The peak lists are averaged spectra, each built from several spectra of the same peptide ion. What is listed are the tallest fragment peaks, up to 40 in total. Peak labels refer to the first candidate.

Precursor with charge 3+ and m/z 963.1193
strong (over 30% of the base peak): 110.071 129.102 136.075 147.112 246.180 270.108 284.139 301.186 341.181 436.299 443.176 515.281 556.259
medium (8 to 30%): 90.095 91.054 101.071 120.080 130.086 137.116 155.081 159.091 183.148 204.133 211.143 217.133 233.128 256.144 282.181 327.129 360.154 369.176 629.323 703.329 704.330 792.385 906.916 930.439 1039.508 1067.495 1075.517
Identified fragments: 101.071 immonium Q, 110.071 immonium H, 120.080 immonium F, 129.102 y1-H2O, 130.086 y1-NH3, 136.075 immonium Y, 147.112 y1, 155.081 int PG, 159.091 immonium W, 233.128 a2, 246.180 y2, 256.144 int PW-CO, 270.108 int PGD, 284.139 int PW, 327.129 int PND, 360.154 int PFD, 369.176 int PGDV, 515.281 y5, 629.323 y6, 792.385 y7, 906.916 b16++, 930.439 b8, 1039.508 a9, 1067.495 b9, 1075.517 y9
Match: YPNDQVGRHPFDGITDPWYNPGDVK
Confidence: 90%
PTMs: none
Formula: C131H183N35O40
Calculated mass: 2886.3362 Da
Matched intensity: 66%
Backbone bonds with an ion: 8 of 24

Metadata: The sample under study is from Escherichia coli. Fragmentation mode: HCD.